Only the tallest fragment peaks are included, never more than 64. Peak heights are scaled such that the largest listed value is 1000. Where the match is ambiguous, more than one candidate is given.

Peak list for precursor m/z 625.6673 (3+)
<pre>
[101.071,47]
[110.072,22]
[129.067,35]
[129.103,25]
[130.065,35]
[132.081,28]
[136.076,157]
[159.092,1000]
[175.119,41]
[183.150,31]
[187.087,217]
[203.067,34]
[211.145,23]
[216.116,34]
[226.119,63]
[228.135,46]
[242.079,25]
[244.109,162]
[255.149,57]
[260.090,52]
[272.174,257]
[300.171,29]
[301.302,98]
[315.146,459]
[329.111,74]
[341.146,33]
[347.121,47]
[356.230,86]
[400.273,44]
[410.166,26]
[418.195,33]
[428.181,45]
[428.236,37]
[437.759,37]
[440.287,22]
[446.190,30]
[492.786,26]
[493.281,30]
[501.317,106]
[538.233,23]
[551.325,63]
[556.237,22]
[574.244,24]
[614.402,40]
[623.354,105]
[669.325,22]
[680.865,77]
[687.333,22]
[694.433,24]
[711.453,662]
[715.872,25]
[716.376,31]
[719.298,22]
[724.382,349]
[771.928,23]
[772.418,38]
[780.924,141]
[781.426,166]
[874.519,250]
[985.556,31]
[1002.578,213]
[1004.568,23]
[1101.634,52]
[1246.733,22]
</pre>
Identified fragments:
175.12 → y1 +R
272.17 → y2 +P
400.27 → y3 +K
501.32 → y4 +T
614.40 → y5 +I
711.45 → y6 +P
356.23 → y6++
874.52 → y7 +Y
437.76 → y7++
1002.58 → y8 +Q
1101.63 → y9 +V
551.33 → y9++
623.35 → y11++ +GS
680.87 → y12++ +D
724.38 → y13++ +S
780.92 → y14++ +L
129.07 → b2 +AG
315.15 → b3 +W
428.24 → b4 +L
255.15 → y2-NH3
694.43 → y6-NH3
985.56 → y8-NH3
492.79 → y8-H2O++
493.28 → y8-NH3++
715.87 → y13-NH3++
771.93 → y14-H2O++
772.42 → y14-NH3++
101.07 → a2
183.15 → int(PI-CO)
203.07 → int(SD)
211.15 → int(PI)
216.12 → int(GW-CO)
228.14 → int(VQ)
242.08 → int(SDG-H2O)
244.11 → int(GW)
260.09 → int(SDG)
300.17 → int(WL)
347.12 → int(SDGS)
440.29 → int(PITK)
136.08 → Y immonium
159.09 → W immonium
716.38 → y13-NH3++ M+1
781.43 → y14++ M+1
Leading candidate: AGWLSDGSVQYPITKPR
Reliability: 0.99
Mods: none
Elemental formula: C85H131N23O25
Calculated mass: 1873.9686 Da
Error: +6.1 ppm
Bond coverage: 14 of 16
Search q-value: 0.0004
From protein: Hyaluronan and proteoglycan link protein 1 (HAPLN1, P10915)
Position in protein: 207-223
Species: Homo sapiens
Observed mass: 1873.980 Da
Specificity: one end was not made by the enzyme

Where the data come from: The sample under study is from Homo sapiens. Conditions of this sample: material: articular cartilage; clinical group: normal (Collins grade 0-1); treatment: no treatment; time: 21 days culture; medium: low-glucose phenol red-free DMEM. The digest was prepared with trypsin. Instrument: Q Exactive HF-X, HCD.